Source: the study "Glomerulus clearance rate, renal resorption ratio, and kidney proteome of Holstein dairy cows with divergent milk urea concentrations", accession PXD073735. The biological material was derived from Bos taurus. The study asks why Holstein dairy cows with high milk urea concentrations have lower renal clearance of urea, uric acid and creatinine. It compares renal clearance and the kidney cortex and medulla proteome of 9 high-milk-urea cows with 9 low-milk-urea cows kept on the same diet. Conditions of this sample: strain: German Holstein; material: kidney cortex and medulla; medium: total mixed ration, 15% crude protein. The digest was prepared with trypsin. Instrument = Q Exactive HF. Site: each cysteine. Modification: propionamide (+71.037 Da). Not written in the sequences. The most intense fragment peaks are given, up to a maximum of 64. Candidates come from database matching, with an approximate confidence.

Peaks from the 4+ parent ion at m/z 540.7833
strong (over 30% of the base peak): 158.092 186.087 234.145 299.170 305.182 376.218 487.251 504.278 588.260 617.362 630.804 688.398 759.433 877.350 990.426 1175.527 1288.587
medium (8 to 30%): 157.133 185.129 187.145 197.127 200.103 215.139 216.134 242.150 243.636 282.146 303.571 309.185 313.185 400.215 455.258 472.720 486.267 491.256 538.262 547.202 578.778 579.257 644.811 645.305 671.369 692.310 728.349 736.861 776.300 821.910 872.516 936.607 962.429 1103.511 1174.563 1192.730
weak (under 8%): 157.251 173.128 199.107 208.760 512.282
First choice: NALTTQMYHDIIAALQAASK, 99%
Molecular formula: C94H154N26O30S; Calculated monoisotopic mass: 2159.1045 Da; Precursor error: -0.2 ppm; Matched intensity: 78%; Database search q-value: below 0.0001; Protein: Enoyl-CoA delta isomerase 2 (ECI2, A0AAA9TZC7); Location: 161-180
Ions assigned: 157.13 [internal AL-CO]; 158.09 [a2]; 185.13 [internal AL]; 186.09 [b2]; 187.15 [internal LT-CO]; 197.13 [internal LT-H2O]; 200.10 [internal QA]; 215.14 [internal LT]; 216.13 [y2-H2O]; 234.15 [y2]; 242.15 [internal LQ]; 243.64 [y5-H2O(2+)]; 282.15 [b3-NH3]; 299.17 [b3]; 305.18 [y3]; 309.19 [y6(2+)]; 313.19 [internal ALQ]; 376.22 [y4]; 400.22 [b4]; 486.27 [y5-H2O]; 487.25 [y5-NH3]; 504.28 [y5]; 579.26 [b10-H2O(2+)]; 588.26 [b10(2+)]; 617.36 [y6]; 644.81 [b11(2+)]; 671.37 [y7-NH3]; 688.40 [y7]; 728.35 [b13-NH3(2+)]; 736.86 [b13(2+)]; 759.43 [y8]; 821.91 [y15-NH3(2+)]; 872.52 [y9]; 1175.53 [b10]; 1288.59 [b11]